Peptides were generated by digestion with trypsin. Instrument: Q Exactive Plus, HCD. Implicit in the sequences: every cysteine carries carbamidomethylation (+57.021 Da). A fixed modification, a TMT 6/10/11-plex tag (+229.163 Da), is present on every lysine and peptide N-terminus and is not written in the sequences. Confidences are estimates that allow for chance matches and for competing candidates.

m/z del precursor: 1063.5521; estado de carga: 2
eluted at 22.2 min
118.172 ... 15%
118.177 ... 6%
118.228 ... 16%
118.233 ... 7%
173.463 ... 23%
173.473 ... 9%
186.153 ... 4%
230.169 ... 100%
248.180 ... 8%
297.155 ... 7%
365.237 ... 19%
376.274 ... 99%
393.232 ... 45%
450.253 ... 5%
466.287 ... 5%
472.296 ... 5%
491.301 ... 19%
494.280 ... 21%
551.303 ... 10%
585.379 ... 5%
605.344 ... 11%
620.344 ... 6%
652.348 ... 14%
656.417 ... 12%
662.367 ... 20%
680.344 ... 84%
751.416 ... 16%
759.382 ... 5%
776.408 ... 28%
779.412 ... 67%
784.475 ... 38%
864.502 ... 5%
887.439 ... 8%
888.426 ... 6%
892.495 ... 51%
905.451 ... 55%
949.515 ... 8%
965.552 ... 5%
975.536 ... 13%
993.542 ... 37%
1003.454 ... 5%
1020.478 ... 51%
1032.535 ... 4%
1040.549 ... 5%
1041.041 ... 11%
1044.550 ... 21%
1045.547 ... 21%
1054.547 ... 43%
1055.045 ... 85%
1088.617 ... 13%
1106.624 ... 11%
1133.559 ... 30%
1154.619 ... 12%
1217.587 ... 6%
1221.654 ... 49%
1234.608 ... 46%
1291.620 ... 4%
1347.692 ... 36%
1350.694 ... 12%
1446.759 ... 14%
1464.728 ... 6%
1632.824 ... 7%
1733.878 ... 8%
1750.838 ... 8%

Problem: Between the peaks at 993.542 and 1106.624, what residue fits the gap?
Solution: The observed gap, 113.082, agrees with the residue mass of leucine or isoleucine (L/I), 113.084.

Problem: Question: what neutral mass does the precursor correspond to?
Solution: 2125.090 Da, the result of (m/z minus 1.00728) times 2.

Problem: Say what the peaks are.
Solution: 230.169 whole tag; 365.237 a1; 376.274 y1; 393.232 b1; 466.287 a2; 491.301 y2; 494.280 b2; 551.303 b3; 605.344 y3; 652.348 a4; 662.367 y4; 680.344 b4; 751.416 a5; 759.382 y5-NH3; 776.408 y5; 779.412 b5; 864.502 a6; 887.439 y6-H2O; 888.426 y6-NH3; 892.495 b6; 905.451 y6; 965.552 a7; 975.536 b7-H2O; 993.542 b7; 1003.454 y7-NH3; 1020.478 y7; 1054.547 precursor-H2O++; 1055.045 precursor-NH3++; 1088.617 b8-H2O; 1106.624 b8; 1133.559 y8; 1217.587 y9-NH3; 1221.654 b9; 1234.608 y9; 1347.692 y10; 1350.694 b10; 1446.759 y11; 1464.728 b11; 1632.824 y13; 1733.878 y14; 1750.838 b14

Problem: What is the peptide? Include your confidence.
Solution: YTGEVLTIDENGNDK, 99%

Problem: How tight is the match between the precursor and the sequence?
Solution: The calculated m/z equals 1063.5545; accordingly, the error equals -2.3 ppm.